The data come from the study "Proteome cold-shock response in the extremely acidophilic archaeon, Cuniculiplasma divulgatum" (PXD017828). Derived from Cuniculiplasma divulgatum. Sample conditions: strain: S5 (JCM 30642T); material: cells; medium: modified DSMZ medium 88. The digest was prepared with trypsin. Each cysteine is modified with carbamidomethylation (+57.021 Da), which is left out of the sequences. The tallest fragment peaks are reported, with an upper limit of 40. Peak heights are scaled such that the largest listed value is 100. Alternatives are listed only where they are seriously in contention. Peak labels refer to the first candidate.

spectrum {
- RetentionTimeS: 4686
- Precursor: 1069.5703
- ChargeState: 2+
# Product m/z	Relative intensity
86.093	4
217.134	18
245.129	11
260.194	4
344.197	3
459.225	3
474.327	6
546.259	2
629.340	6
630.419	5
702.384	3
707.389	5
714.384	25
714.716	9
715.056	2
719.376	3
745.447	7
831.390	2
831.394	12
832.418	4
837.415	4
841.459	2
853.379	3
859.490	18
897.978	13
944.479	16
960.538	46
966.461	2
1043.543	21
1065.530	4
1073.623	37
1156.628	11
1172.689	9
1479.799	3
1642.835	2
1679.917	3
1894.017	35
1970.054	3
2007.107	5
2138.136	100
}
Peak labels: 2138.136 prec | 960.538 y9 | 1073.623 y10 | 1894.017 y18 | 217.134 a2 | 859.490 y8 | 897.978 y17^2+ | 245.129 b2 | 1172.689 y11 | 745.447 y7 | 474.327 y4 | 630.419 y6 | 2007.107 y19 | 260.194 y2 | 1065.530 b10 | 1679.917 y16 | 459.225 b4 | 1479.799 y14 | 344.197 b3 | 853.379 b8 | 966.461 b9 | 546.259 b5
Best match: MLVDSLGDIVITNDGVTILK and a sodium ion in place of a proton (+21.982 Da), position not fixed by the fragments [0.90]